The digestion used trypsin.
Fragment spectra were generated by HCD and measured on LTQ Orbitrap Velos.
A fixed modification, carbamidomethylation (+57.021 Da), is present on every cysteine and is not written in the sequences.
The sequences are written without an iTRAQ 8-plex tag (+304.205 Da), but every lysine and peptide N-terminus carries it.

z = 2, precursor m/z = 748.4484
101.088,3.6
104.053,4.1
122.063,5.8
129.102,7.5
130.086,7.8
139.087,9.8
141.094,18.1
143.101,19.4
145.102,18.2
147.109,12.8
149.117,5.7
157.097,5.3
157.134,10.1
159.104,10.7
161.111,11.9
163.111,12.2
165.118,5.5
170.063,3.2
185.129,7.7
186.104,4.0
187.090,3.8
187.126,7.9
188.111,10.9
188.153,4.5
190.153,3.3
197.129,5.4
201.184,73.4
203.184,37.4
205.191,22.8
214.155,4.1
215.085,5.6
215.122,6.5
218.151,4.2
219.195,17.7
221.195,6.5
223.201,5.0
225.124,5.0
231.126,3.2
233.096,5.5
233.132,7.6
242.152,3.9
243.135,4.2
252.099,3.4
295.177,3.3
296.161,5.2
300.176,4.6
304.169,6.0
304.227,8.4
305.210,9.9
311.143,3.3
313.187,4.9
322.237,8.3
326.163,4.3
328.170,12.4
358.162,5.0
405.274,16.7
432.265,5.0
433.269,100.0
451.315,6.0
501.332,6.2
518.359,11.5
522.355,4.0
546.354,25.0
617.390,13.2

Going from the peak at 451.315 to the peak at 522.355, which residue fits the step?
The gap comes to 71.040. The residue that fits is alanine (A), residue mass 71.037.

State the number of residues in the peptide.
Residue count: 8.

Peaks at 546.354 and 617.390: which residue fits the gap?
Observed 71.036, residue mass 71.037, matched to alanine (A).

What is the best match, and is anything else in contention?
QLALEDAK
ID confidence: firm

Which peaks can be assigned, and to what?
305.210 tag ion | 358.162 int(LED) | 405.274 a1 | 433.269 b1 | 451.315 y1 | 518.359 a2 | 522.355 y2 | 546.354 b2 | 617.390 b3

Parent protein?
La ribonucleoprotein 1, translational regulator (Larp1, A0A8I6GJC3, Rattus norvegicus), residues 1046 to 1053; number of other genes with the same peptide: 1.

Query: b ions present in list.
b1, b2 and b3.

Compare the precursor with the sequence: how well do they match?
The mass error is -3.0 ppm, as the calculated m/z is 748.4506.

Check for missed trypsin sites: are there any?
Missed sites: 0.